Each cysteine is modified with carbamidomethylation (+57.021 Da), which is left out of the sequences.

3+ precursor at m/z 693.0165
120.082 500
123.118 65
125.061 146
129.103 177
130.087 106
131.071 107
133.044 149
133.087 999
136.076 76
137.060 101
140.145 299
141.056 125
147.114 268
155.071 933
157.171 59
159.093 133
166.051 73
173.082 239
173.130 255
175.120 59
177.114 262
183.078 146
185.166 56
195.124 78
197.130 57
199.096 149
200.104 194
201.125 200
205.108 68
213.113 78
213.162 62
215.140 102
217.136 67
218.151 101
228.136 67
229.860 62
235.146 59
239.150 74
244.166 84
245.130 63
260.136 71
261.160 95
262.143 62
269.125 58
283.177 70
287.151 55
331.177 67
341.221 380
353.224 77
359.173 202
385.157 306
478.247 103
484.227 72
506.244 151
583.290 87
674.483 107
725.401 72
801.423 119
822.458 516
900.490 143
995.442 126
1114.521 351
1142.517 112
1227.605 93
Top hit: AQSLTTGQEGFIPFNFVAK + a sodium ion in place of a proton (+21.982 Da) (site open), probability 40%
Measured neutral mass: 2076.028 Da
Peak identities: 120.082 -> imm(F), 129.103 -> y1-H2O, 130.087 -> y1-NH3, 147.114 -> y1, 183.078 -> b2-NH3, 200.104 -> b2, 201.125 -> y2-NH3, 218.151 -> y2, 269.125 -> b3-H2O, 359.173 -> internal PFN, 506.244 -> internal PFNF, 725.401 -> y6, 822.458 -> y7, 995.442 -> b10, 1114.521 -> a11, 1142.517 -> b11

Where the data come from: Species: Homo sapiens. Sample conditions: strain: Jurkat clone E6-1; material: cells; medium: RPMI-1640 with 10% FBS. The proteins underwent trypsin digestion. Recorded on Q Exactive. The peak lists were processed by MaxQuant, which moves fragments of known charge to their 1+ m/z.